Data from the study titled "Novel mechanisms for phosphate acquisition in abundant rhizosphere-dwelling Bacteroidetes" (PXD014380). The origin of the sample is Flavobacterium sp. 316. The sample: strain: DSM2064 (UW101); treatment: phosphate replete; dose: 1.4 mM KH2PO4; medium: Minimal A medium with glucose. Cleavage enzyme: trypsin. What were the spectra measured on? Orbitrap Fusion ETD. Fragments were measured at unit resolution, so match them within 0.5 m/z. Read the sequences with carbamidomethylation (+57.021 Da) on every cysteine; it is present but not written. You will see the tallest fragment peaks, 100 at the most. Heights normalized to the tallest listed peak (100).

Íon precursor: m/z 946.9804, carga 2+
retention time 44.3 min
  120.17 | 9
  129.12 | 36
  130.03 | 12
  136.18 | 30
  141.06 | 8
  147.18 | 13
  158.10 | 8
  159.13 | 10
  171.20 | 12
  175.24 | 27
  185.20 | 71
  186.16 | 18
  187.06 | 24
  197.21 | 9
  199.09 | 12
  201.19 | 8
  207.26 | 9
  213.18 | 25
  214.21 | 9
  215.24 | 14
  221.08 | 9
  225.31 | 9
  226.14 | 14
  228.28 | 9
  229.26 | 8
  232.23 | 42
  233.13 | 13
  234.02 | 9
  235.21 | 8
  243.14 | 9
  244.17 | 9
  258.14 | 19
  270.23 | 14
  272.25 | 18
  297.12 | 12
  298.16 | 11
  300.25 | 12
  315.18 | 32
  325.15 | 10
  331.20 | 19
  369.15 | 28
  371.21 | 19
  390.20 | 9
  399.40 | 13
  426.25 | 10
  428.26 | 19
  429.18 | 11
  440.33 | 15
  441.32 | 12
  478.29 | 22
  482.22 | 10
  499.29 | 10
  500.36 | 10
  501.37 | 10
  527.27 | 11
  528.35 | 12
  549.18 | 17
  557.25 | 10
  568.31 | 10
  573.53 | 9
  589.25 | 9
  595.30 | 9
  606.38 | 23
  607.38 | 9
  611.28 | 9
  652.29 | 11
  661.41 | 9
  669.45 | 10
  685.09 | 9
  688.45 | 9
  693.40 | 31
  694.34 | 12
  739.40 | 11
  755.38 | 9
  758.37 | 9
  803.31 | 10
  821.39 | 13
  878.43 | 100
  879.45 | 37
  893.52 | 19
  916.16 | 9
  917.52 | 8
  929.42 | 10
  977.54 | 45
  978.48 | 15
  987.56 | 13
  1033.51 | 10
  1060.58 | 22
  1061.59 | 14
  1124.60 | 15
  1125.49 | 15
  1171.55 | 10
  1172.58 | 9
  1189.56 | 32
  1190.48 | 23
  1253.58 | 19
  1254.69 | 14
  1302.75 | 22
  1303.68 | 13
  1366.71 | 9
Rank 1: VIGEQLEM[Oxidation]VGQSGAFVGR
Posterior probability: 0.99
Modified residues: oxidation on M8 | Mass error: +0.0 ppm | Explained intensity: 39% | Bonds covered: 14 of 17 | Measured neutral mass: 1891.946 Da | Order taken from the database: V1-I2, E4-Q5, G13-A14
Marked peaks: 175.24 y(1), 232.23 y(2), 331.20 y(3), 478.29 y(4), 606.38 y(6), 693.40 y(7), 821.39 y(8), 878.43 y(9), 977.54 y(10), 1124.60 y(11), 1253.58 y(12), 1366.71 y(13), 213.18 b(2), 270.23 b(3), 527.27 b(5), 158.10 y(1)-NH3, 185.20 a(2), 371.21 a(4), 499.29 a(5), 120.17 imm(F), 607.38 y(6) isotope, 694.34 y(7) isotope, 879.45 y(9) isotope, 978.48 y(10) isotope, 1254.69 y(12) isotope